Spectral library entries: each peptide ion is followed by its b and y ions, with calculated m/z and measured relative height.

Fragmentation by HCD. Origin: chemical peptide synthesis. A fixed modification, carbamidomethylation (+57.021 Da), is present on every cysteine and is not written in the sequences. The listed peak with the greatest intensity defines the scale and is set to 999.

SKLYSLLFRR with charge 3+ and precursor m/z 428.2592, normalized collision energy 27
- 534.322[999] <y8++>
- 477.780[320] <y7++>
- 478.288[200] <y3>
- 216.134[80] <b2>
- 396.248[40] <y6++>
- 175.119[30] <y1>
- 329.218[30] <b3>
- 598.369[30] <y9++>

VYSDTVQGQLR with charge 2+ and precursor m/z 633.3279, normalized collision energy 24
- 1003.517[999] <y9>
- 263.139[430] <b2>
- 601.342[390] <y5>
- 473.283[280] <y4>
- 700.410[190] <y6>
- 916.485[170] <y8>
- 583.794[160] <y10++>
- 801.458[140] <y7>
- 502.262[90] <y9++>
- 350.171[80] <b3>
- 566.246[80] <b5>
- 665.314[70] <b6>
- 1166.580[70] <y10>
- 288.203[60] <y2>
- 175.119[50] <y1>
- 465.198[50] <b4>
- 793.373[50] <b7>
- 416.262[20] <y3>
- 1091.537[20] <b10>
- 978.453[10] <b9>

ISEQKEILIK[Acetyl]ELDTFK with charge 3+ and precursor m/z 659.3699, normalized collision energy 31
- 922.488[999] <y7>
- 752.383[659] <y6>
- 941.530[589] <b8>
- 828.446[569] <b7>
- 1035.572[539] <y8>
- 932.009[430] <y15++>
- 715.362[330] <b6>
- 623.340[310] <y5>
- 510.256[240] <y4>
- 395.229[220] <y3>
- 1148.656[220] <y9>
- 461.748[200] <y7++>
- 518.290[150] <y8++>
- 1054.614[150] <b9>
- 201.123[130] <b2>
- 147.113[110] <y1>
- 1261.740[110] <y10>
- 1390.783[110] <y11>
- 294.181[90] <y2>
- 759.943[80] <y12++>
- 586.320[60] <b5>
- 888.493[60] <y14++>
- 414.727[30] <b7++>
- 458.225[30] <b4>
- 823.972[30] <y13++>
- 330.166[20] <b3>
- 574.832[20] <y9++>

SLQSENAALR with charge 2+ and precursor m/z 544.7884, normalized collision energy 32
- 760.395[999] <y7>
- 888.453[579] <y8>
- 201.123[270] <b2>
- 544.320[250] <y5>
- 673.363[210] <y6>
- 359.240[150] <y3>
- 175.119[120] <y1>
- 288.203[120] <y2>
- 430.277[120] <y4>
- 329.182[70] <b3>
- 444.730[70] <y8++>
- 416.214[20] <b4>

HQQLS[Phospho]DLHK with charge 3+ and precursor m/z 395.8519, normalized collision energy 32
- 266.125[999] <b2>
- 394.183[699] <b3>
- 147.113[360] <y1>
- 284.172[340] <y2>
- 397.256[250] <y3>
- 199.132[220] <y3++>
- 142.589[50] <y2++>
- 512.283[40] <y4>
- 197.595[30] <b3++>
- 507.267[30] <b4>

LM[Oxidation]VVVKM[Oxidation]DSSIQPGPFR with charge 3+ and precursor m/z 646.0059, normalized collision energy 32
- 573.314[999] <y5>
- 261.127[260] <b2>
- 701.373[200] <y6>
- 360.195[110] <b3>
- 476.262[110] <y4>
- 287.161[100] <y5++>
- 459.264[70] <b4>
- 838.445[70] <y15++>
- 175.119[60] <y1>
- 558.332[60] <b5>
- 814.457[60] <y7>
- 901.489[50] <y8>
- 1103.548[50] <y10>
- 689.843[30] <y12++>
- 988.521[30] <y9>
- 1122.553[30] <b10>
- 1250.583[30] <y11>
- 561.780[20] <b10++>
- 739.377[20] <y13++>
- 238.634[10] <y4++>

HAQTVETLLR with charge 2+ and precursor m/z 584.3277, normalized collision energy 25
- 209.103[999] <b2>
- 959.552[669] <y8>
- 1030.589[380] <y9>
- 831.493[280] <y7>
- 631.377[130] <y5>
- 337.162[120] <b3>
- 730.446[100] <y6>
- 502.335[90] <y4>
- 175.119[80] <y1>
- 438.210[50] <b4>
- 537.278[50] <b5>
- 666.321[40] <b6>
- 880.452[30] <b8>
- 993.536[30] <b9>
- 288.203[20] <y2>
- 401.287[20] <y3>
- 767.368[10] <b7>

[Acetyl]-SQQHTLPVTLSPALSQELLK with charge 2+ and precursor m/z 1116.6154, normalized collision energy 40
- 624.274[999] <b5>
- 523.226[929] <b4>
- 737.358[589] <b6>
- 998.588[300] <y9>
- 258.108[260] <b2>
- 260.197[250] <y2>
- 386.167[250] <b3>
- 717.414[240] <y6>
- 147.113[190] <y1>
- 373.281[170] <y3>
- 933.479[160] <b8>
- 502.324[120] <y4>
- 1085.620[120] <y10>
- 630.382[110] <y5>
- 1495.873[110] <y14>
- 830.498[90] <y7>
- 1234.643[90] <b11>
- 1034.526[80] <b9>
- 1147.611[60] <b10>
- 543.314[50] <y10++>
- 834.410[40] <b7>
- 617.825[30] <b11++>
- 1299.752[30] <y12>
- 901.535[20] <y8>

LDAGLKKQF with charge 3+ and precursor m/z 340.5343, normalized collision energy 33
- 166.086[999] <y1>
- 422.240[619] <y3>
- 550.335[609] <y4>
- 360.724[589] <y6++>
- 396.242[400] <y7++>
- 720.440[320] <y6>
- 294.145[290] <y2>
- 229.118[190] <b2>
- 332.213[150] <y5++>
- 357.177[150] <b4>
- 663.419[130] <y5>
- 453.756[120] <y8++>

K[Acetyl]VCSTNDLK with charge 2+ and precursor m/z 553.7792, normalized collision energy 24
- 837.377[999] <y7>
- 270.181[380] <b2>
- 677.346[180] <y6>
- 260.197[150] <y2>
- 847.361[110] <b7>
- 936.445[110] <y8>
- 430.212[100] <b3>
- 147.113[70] <y1>
- 590.314[40] <y5>
- 419.192[20] <y7++>
- 960.445[10] <b8>

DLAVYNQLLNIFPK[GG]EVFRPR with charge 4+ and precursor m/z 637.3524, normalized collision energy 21
- 716.729[999] <y16+++>
- 773.430[869] <y18+++>
- 749.751[529] <y17+++>
- 229.118[509] <b2>
- 300.155[509] <b3>
- 758.923[400] <y11++>
- 815.465[380] <y12++>
- 645.359[270] <y9++>
- 399.224[210] <b4>
- 872.007[210] <y13++>
- 662.374[160] <y15+++>
- 571.825[150] <y8++>
- 936.036[120] <y14++>
- 993.058[110] <y15++>
- 701.901[80] <y10++>
- 1074.589[60] <y16++>
- 506.284[50] <y11+++>
- 804.389[50] <b7>
- 917.473[50] <b8>
- 430.575[30] <y9+++>
- 543.979[30] <y12+++>
- 562.287[30] <b5>
- 624.360[30] <y14+++>
- 1030.557[20] <b9>
- 1144.600[20] <b10>
- 581.674[10] <y13+++>
- 1257.684[10] <b11>

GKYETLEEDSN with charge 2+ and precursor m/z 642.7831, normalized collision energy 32
- 133.061[999] <y1>
- 220.093[410] <y2>
- 478.230[200] <b4>
- 186.124[190] <b2>
- 692.361[180] <b6>
- 821.404[170] <b7>
- 1065.474[170] <b9>
- 1152.505[120] <b10>
- 349.187[100] <b3>
- 579.277[100] <b5>
- 335.120[90] <y3>
- 464.162[70] <y4>
- 950.447[70] <b8>
- 593.205[40] <y5>
- 706.289[30] <y6>